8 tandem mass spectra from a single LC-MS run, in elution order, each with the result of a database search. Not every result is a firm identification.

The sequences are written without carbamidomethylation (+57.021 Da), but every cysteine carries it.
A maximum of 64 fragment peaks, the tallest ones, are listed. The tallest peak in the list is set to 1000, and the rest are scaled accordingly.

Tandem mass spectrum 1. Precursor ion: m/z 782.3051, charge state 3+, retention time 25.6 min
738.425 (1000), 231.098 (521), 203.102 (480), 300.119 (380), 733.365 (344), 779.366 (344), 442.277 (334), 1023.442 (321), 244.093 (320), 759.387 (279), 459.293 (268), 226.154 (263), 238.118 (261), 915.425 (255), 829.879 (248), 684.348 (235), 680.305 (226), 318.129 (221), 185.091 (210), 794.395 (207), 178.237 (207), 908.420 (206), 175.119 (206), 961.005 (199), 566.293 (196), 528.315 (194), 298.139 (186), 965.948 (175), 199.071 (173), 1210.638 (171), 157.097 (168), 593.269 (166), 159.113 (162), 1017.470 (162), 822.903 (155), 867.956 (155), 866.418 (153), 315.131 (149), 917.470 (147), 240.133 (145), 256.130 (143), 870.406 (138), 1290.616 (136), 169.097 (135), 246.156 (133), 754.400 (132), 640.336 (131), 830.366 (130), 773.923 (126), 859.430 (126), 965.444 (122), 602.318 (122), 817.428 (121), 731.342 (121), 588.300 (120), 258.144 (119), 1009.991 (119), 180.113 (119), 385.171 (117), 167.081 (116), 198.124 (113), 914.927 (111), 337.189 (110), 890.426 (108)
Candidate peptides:
1. RASYDSVEDS[+79.9663]S[+79.9663]ESENSPVAR: 0.65
2. RASYDSVEDSSES[+79.9663]ENS[+79.9663]PVAR: 0.15
3. none of these: 0.20
The site of the modification is ambiguous.
Observed mass: 2343.893 Da
Peaks accounted for, assuming the first:
175.119 → y1
246.156 → y2
442.277 → y4
593.269 → b5
680.305 → b6
779.366 → b7
859.430 → y8
908.420 → b8
1023.442 → b9

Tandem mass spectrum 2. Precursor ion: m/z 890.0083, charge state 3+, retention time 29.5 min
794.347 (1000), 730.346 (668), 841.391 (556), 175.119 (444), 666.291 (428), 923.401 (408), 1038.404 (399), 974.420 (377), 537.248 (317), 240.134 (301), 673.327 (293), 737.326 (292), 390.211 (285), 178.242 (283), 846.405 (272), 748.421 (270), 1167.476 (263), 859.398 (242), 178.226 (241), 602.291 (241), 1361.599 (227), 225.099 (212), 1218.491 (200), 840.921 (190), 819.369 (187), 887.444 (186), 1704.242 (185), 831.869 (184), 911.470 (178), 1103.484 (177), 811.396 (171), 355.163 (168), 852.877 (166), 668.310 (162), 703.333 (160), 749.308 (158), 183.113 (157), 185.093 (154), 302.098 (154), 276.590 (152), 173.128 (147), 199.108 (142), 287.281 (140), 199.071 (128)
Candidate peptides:
1. LSSNCSGVEGDVT[+79.9663]DEDEGAEM[+15.9949]SQR: 0.30
2. LS[+79.9663]SNCSGVEGDVTDEDEGAEM[+15.9949]SQR: 0.30
3. LSSNCS[+79.9663]GVEGDVTDEDEGAEM[+15.9949]SQR: 0.15
4. LSS[+79.9663]NCSGVEGDVTDEDEGAEM[+15.9949]SQR: 0.10
The site of the modification is ambiguous.
Source protein: Inactive phospholipase C-like protein 2 (Plcl2, Q8K394); Residues: 573-596; Observed mass: 2667.003 Da
Peaks accounted for, assuming the first:
173.128 → a2
175.119 → y1
183.113 → b2-H2O
302.098 → internal EGD
390.211 → y3
537.248 → y4
602.291 → y5-CH4SO
666.291 → y5
673.327 → y6-CH4SO
730.346 → y7-CH4SO
737.326 → y6
794.347 → y7
859.398 → y8-CH4SO
923.401 → y8
974.420 → y9-CH4SO
1038.404 → y9
1167.476 → y10
1218.491 → y11-CH4SO

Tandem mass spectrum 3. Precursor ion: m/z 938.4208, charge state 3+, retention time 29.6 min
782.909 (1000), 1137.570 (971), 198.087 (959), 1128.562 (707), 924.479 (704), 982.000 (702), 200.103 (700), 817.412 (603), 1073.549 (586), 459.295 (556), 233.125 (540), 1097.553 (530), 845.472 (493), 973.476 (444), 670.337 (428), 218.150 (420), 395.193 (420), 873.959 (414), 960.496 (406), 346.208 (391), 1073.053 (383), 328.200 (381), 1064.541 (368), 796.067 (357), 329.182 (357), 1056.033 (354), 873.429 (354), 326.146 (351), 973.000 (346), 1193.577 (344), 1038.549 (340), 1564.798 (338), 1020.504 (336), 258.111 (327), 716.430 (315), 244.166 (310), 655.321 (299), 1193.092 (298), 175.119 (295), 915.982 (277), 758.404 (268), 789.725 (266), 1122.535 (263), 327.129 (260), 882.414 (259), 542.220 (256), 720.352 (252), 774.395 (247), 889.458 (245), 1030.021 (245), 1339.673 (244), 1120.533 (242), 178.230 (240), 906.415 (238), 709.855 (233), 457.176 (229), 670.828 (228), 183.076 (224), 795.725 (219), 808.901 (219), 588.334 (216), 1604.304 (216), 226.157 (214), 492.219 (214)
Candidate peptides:
1. GS[+79.9663]AQESLDTIS[+79.9663]PKNQHDEKELQAK: 0.55
2. GSAQES[+79.9663]LDTIS[+79.9663]PKNQHDEKELQAK: 0.40
The site of the modification is ambiguous.
Source protein: Microtubule-associated protein 2 (Map2, P20357); Residues: 598-621; Observed mass: 2812.241 Da
Peaks accounted for, assuming the first:
198.087 → b3-H3PO4
200.103 → internal AQ
218.150 → y2
226.157 → internal PK
258.111 → internal QE
326.146 → b4-H3PO4
328.200 → y3-H2O
329.182 → y3-NH3
346.208 → y3
459.295 → y4
542.220 → b6-H3PO4
588.334 → y5
670.337 → y11^2
716.430 → y6
774.395 → y13-NH3^2
782.909 → y13^2
817.412 → y14-H3PO4^2
845.472 → y7
873.959 → y15-H3PO4^2
924.479 → y16-H3PO4^2
960.496 → y8
973.476 → y16^2
982.000 → y17-H3PO4^2
1038.549 → y18-H3PO4^2
1097.553 → y9
1122.535 → y19-NH3^2
1339.673 → y11
1564.798 → y13

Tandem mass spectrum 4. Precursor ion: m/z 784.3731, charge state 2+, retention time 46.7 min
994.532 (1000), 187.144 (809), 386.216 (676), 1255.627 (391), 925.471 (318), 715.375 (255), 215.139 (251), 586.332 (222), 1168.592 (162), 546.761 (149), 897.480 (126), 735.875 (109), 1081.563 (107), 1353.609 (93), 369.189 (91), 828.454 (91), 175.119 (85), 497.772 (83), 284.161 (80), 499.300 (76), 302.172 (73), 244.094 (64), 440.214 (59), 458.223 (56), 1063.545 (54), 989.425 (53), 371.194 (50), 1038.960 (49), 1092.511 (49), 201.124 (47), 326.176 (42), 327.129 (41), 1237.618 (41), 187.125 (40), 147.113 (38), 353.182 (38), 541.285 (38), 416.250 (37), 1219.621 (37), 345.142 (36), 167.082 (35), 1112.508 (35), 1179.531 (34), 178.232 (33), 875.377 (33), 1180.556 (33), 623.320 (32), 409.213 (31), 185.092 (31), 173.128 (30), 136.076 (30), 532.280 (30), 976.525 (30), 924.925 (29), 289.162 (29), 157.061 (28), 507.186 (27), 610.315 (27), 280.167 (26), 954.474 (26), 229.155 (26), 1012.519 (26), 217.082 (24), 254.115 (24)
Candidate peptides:
1. TISSSPS[+79.9663]IESLPGGR: 0.99
Mods: phosphorylation on S7; Share of listed intensity explained: 77%; Backbone bonds with an ion: 10 of 14; Source protein: TBC1 domain family member 5 (Tbc1d5, Q80XQ2); Residues: 559-573; Observed mass: 1566.732 Da
Peaks accounted for:
167.082 → internal SP-H2O
173.128 → internal IS-CO
175.119 → y1
185.092 → internal SP
187.144 → a2
201.124 → internal IS
215.139 → b2
217.082 → internal ES
284.161 → b3-H2O
289.162 → y3
302.172 → b3
369.189 → y4-NH3
371.194 → b4-H2O
386.216 → y4
458.223 → b5-H2O
497.772 → y10-H3PO4^2
499.300 → y5
507.186 → internal PS[+79.9663]IE
541.285 → y11-H3PO4^2
546.761 → y10^2
586.332 → y6
715.375 → y7
828.454 → y8
897.480 → y9-H3PO4
994.532 → y10-H3PO4
1081.563 → y11-H3PO4
1092.511 → y10
1168.592 → y12-H3PO4
1255.627 → y13-H3PO4
1353.609 → y13

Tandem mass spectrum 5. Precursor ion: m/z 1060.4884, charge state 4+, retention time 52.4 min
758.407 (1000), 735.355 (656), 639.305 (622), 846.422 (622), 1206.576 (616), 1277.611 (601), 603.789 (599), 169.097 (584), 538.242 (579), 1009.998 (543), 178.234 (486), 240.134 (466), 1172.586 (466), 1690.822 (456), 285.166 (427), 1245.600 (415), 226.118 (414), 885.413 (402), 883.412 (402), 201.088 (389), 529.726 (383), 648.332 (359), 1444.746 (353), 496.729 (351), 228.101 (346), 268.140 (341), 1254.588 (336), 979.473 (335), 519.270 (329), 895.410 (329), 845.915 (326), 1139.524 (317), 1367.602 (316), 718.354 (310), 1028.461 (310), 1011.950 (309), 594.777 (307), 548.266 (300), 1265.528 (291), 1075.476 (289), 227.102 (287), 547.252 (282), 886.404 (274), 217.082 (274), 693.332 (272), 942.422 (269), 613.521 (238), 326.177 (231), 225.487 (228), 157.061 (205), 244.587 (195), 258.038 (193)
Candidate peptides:
1. QRPHESPCTLACDTSGPEVSQIPCRPQPQS[+79.9663]PLGSQEK: 0.90
Mods: phosphorylation on S30; Share of listed intensity explained: 56%; Backbone bonds with an ion: 10 of 36; Source protein: BTB/POZ domain-containing protein 8 (Btbd8, D3YUB6); Residues: 964-1000; Observed mass: 4237.924 Da
Peaks accounted for:
217.082 → internal ES
226.118 → internal PQ
227.102 → internal PE
268.140 → b2-NH3
285.166 → b2
496.729 → b8^2
519.270 → b4
538.242 → b9-H2O^2
547.252 → b9^2
548.266 → y5
594.777 → b10-H2O^2
603.789 → b10^2
639.305 → b11^2
648.332 → b5
735.355 → b6
758.407 → y7
845.915 → y15-H3PO4^2
846.422 → y15-H3PO4^2 M+1
886.404 → y15-NH3^2
1009.998 → y18-H3PO4^2
1075.476 → b9-H2O
1172.586 → y21-H3PO4^2
1206.576 → b10
1277.611 → b11
1690.822 → y15-H3PO4

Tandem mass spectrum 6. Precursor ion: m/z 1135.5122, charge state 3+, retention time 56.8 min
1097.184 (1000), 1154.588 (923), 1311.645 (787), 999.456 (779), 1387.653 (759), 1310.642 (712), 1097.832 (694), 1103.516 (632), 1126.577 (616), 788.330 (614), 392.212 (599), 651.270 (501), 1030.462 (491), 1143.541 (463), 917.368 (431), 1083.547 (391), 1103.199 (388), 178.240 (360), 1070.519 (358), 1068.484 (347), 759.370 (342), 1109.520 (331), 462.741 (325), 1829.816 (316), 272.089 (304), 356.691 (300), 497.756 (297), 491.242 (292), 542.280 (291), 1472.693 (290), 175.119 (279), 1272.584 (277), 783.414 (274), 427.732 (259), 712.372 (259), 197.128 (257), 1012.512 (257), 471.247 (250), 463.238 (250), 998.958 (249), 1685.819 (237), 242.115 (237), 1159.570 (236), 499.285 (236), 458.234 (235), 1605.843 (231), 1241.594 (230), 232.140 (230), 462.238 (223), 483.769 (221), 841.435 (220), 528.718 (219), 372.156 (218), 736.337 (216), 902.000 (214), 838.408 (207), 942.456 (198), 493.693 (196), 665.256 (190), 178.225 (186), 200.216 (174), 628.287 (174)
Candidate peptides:
1. RPAASSAAAASAAASS[+79.9663]PAGGGGEAQELLEHCGVCR: 0.90
2. RPAASSAAAASAAAS[+79.9663]SPAGGGGEAQELLEHCGVCR: 0.10
The site of the modification is ambiguous.
Mods: phosphorylation on S16; Share of listed intensity explained: 44%; Backbone bonds with an ion: 17 of 34; Source protein: Transcription intermediary factor 1-beta (Trim28, Q62318); Residues: 36-70; Observed mass: 3403.515 Da
Peaks accounted for, assuming the first:
175.119 → y1
356.691 → b8^2
392.212 → b9^2
427.732 → b10^2
462.238 → b11-H2O^2
471.247 → b11^2
491.242 → y4
497.756 → b12-H2O^2
542.280 → b13^2
628.287 → y10-NH3^2
651.270 → y5
712.372 → b8
736.337 → y12^2
783.414 → b9
788.330 → y6
917.368 → y7
998.958 → y19^2
1012.512 → b12
1030.462 → y8
1083.547 → b13
1143.541 → y9
1154.588 → b14
1272.584 → y10
1310.642 → b16-H3PO4
1311.645 → b16-H3PO4 M+1

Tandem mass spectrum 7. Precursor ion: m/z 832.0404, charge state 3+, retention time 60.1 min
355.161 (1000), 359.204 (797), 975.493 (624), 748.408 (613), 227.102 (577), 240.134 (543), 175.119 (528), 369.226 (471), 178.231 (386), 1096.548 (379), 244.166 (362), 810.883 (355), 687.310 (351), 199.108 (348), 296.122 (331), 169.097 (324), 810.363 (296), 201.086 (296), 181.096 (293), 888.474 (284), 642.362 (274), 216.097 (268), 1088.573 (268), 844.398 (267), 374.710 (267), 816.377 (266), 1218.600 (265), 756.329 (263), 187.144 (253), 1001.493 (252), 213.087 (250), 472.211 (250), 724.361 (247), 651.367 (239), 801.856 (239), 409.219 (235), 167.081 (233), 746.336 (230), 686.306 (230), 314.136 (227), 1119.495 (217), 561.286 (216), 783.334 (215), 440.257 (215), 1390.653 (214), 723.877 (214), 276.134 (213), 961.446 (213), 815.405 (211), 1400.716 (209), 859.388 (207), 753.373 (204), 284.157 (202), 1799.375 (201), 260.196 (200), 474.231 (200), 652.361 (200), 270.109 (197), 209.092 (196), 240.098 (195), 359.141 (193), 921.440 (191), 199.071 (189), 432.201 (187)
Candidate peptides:
1. TSPDTTFAEPTCLSAS[+79.9663]PPNAPPR: 0.90
Mods: phosphorylation on S16; Share of listed intensity explained: 20%; Backbone bonds with an ion: 5 of 22; Source protein: Rho GTPase-activating protein 10 (Arhgap10, Q6Y5D8); Residues: 576-598; Observed mass: 2493.099 Da
Peaks accounted for:
175.119 → y1
369.226 → y3
374.710 → y7^2
409.219 → y8-H3PO4^2
440.257 → y4
651.367 → y6
748.408 → y7
888.474 → y9-H3PO4
975.493 → y10-H3PO4
1088.573 → y11-H3PO4

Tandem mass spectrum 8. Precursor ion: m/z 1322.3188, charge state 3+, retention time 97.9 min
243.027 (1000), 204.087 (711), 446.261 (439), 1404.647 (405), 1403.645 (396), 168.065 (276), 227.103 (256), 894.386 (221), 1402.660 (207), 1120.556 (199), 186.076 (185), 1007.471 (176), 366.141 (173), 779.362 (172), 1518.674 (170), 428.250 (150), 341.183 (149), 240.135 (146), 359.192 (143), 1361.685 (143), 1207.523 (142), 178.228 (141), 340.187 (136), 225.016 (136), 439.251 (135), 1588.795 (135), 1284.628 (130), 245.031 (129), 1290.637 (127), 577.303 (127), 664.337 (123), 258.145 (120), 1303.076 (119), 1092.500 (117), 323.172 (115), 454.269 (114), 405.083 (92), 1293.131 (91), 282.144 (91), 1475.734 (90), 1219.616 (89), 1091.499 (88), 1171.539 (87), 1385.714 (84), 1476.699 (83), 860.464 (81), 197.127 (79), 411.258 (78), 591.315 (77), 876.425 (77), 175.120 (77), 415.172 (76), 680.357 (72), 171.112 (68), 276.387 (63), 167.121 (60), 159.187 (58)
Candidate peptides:
1. LGSLTPEIVSTPSS[+79.9663]PEEEDKSILNAAVLIDDSMPTTK: 0.50
2. LGSLTPEIVSTPSSPEEEDKS[+79.9663]ILNAAVLIDDSMPTTK: 0.15
3. LGSLTPEIVST[+79.9663]PSSPEEEDKSILNAAVLIDDSMPTTK: 0.05
4. LGSLT[+79.9663]PEIVSTPSSPEEEDKSILNAAVLIDDSMPTTK: 0.05
5. none of these: 0.25
The site of the modification is ambiguous.
Observed mass: 3963.935 Da
Peaks accounted for, assuming the first:
171.112 → b2
240.135 → b3-H2O
258.145 → b3
340.187 → internal PEI
359.192 → internal GSLT
428.250 → y4-H2O
439.251 → internal PEIV
446.261 → y4
454.269 → b5-H2O
577.303 → y5
664.337 → y6
680.357 → b7-H2O
779.362 → y7
894.386 → y8
1007.471 → y9
1120.556 → y10
1219.616 → y11
1290.637 → y12
1293.131 → y24-H3PO4^2
1361.685 → y13
1475.734 → y14
1588.795 → y15

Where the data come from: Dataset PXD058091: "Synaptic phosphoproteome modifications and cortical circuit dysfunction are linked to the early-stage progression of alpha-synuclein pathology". The sample was obtained from Mus musculus. Mice were injected in the cortex or striatum with mouse alpha-synuclein preformed fibrils (PFFs) or monomeric alpha-synuclein as control to model early synucleinopathy. Phosphoproteomics of sensorimotor cortex homogenates 3 months post-injection compares PFF- versus monomer-injected animals for each injection site. The enzyme used for digestion was trypsin. Run on Orbitrap Fusion Lumos, fragmented with HCD.